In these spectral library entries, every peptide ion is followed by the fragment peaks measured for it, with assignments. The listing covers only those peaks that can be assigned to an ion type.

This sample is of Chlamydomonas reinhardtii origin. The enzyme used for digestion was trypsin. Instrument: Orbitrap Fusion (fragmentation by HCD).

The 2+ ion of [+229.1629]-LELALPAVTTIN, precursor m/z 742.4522
BEGIN PEAKS
133.061[4] <y1>
141.102[2] <PA-CO internal>
169.097[10] <PA internal>
187.144[4] <TI-CO internal>
215.139[3] <TI internal>
229.118[1] <y2-NH3>
230.170[1] <intact tag>
246.145[4] <y2>
268.166[7] <PAV internal>
472.297[3] <b2>
585.382[5] <b3>
656.419[32] <b4>
769.504[100] <b5>
866.563[2] <b6>
937.594[43] <b7>
1008.661[1] <a8>
1036.664[11] <b8>
1119.694[2] <b9-H2O>
1137.709[2] <b9>
1220.751[5] <b10-H2O>
END PEAKS
Conf.: 0.99

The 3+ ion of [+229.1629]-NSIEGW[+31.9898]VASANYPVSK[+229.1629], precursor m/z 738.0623
BEGIN PEAKS
136.076[13] <imm Y>
159.091[11] <imm W>
230.171[11] <intact tag>
330.219[15] <y4²⁺>
376.276[27] <y1>
463.308[32] <y2>
544.330[9] <b3>
562.377[12] <y3>
659.430[100] <y4>
673.372[17] <b4>
730.391[6] <b5>
822.495[10] <y5>
936.543[11] <y6>
948.465[62] <b6>
1047.530[22] <b7>
1118.566[19] <b8>
1187.576[13] <b9-H2O>
1205.596[7] <b9>
1390.672[8] <b11>
END PEAKS
Conf.: 0.90

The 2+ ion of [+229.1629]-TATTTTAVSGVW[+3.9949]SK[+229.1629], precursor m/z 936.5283
BEGIN PEAKS
230.170[58] <intact tag>
303.224[11] <a1>
331.218[33] <b1>
376.276[28] <y1>
402.256[33] <b2>
463.308[33] <y2>
503.304[34] <b3>
604.351[31] <b4>
636.358[26] <y3-NH3>
653.383[51] <y3>
705.399[32] <b5>
752.453[12] <y4>
762.424[8] <y13-H2O²⁺>
788.430[12] <b6-H2O>
806.449[37] <b6>
809.473[40] <y5>
859.474[20] <b7-H2O>
877.484[60] <b7>
896.505[95] <y6>
927.525[100] <parent-H2O²⁺>
976.552[70] <b8>
995.574[44] <y7>
1063.585[28] <b9>
1066.610[41] <y8>
1120.609[19] <b10>
1167.661[34] <y9>
1219.678[29] <b11>
1268.708[30] <y10>
1369.749[24] <y11>
1409.750[10] <b12>
1470.794[11] <y12>
END PEAKS
Conf.: 0.90